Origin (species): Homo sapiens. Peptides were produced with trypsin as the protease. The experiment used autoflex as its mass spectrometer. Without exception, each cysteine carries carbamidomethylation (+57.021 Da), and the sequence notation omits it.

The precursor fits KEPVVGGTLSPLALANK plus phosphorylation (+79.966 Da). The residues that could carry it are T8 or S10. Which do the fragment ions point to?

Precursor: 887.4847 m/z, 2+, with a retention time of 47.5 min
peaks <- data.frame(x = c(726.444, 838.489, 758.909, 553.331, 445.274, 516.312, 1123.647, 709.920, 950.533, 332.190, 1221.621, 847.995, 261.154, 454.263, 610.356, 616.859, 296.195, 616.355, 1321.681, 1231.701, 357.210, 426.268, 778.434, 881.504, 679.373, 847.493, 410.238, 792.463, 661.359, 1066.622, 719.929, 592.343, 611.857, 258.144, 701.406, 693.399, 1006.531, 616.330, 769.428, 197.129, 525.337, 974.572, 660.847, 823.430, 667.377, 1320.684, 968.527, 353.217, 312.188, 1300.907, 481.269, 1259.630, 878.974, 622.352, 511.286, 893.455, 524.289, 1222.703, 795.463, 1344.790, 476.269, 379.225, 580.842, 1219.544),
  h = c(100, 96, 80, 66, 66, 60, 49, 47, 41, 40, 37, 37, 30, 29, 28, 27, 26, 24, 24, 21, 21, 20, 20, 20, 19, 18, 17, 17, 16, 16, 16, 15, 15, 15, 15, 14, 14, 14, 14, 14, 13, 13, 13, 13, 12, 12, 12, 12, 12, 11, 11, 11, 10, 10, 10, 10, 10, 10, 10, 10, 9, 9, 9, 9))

Compatible with b9+ at 881.504, y8+ at 893.455 and y9+ at 1006.531: S10. Not compatible: T8. The modification lies on S10, hence KEPVVGGTLS[+79.9663]PLALANK.

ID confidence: very strong
Fragment annotation: 261.154: y2+; 332.190: y3+; 445.274: y4+; 516.312: y5+; 726.444: y7+; 893.455: y8+; 1006.531: y9+; 1221.621: y12+; 1320.684: y13+; 660.847: y13++; 758.909: y15++; 823.430: y16++; 258.144: b2+; 454.263: b4+; 553.331: b5+; 610.356: b6+; 667.377: b7+; 881.504: b9+; 795.463: y8-H3PO4+; 1066.622: y11-H3PO4+; 1123.647: y12-H3PO4+; 1222.703: y13-H3PO4+; 611.857: y13-H3PO4++; 709.920: y15-H3PO4++; 592.343: b6-H2O+; 950.533: b10-H3PO4+; 524.289: b11-H3PO4++; 580.842: b12-H3PO4++; 1231.701: b13-H3PO4+; 616.355: b13-H3PO4++; 1344.790: b14-H3PO4+; 426.268: a4+; 525.337: a5+; 838.489: prec-H3PO4++; 878.974: prec-NH3++; 197.129: int(PV); 296.195: int(PVV); 353.217: int(PVVG); 410.238: int(PVVGG); 511.286: int(PVVGGT); 616.859: b13-H3PO4++ isotope